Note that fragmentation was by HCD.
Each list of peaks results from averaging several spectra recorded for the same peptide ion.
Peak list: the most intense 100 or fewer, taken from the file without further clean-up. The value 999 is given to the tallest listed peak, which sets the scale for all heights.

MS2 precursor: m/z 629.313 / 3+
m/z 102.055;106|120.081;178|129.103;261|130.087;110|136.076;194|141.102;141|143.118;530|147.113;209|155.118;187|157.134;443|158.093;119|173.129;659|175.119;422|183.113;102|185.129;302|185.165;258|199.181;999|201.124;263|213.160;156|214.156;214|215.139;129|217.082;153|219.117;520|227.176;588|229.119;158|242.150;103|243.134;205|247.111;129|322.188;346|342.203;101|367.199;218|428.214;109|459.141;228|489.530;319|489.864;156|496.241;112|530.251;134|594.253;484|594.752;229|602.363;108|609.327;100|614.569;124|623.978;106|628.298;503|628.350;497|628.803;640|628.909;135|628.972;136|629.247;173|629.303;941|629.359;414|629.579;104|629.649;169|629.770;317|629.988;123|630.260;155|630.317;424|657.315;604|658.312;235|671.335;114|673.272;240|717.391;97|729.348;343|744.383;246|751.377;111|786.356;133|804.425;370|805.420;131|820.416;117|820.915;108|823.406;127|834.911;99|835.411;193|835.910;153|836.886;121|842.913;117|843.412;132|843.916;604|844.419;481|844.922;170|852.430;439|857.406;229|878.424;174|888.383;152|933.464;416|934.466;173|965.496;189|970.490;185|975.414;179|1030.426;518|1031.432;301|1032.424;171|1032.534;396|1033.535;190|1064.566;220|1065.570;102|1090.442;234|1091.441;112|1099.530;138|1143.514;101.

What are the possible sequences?
M[Oxidation]VNALEIELQAQHSMR - very strong

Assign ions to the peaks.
{"102.055": "imm E", "158.093": "y1-NH3", "175.119": "y1", "183.113": "b2-CH4SO", "219.117": "a2", "247.111": "b2", "530.251": "y4", "671.335": "y11²⁺", "729.348": "y6", "820.416": "y14²⁺", "820.915": "y14²⁺ M+1", "857.406": "y7", "970.490": "y8", "1099.530": "y9"}

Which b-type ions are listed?
b2.

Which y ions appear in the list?
y1, y4, y6, y7, y8, y9, y11 and y14.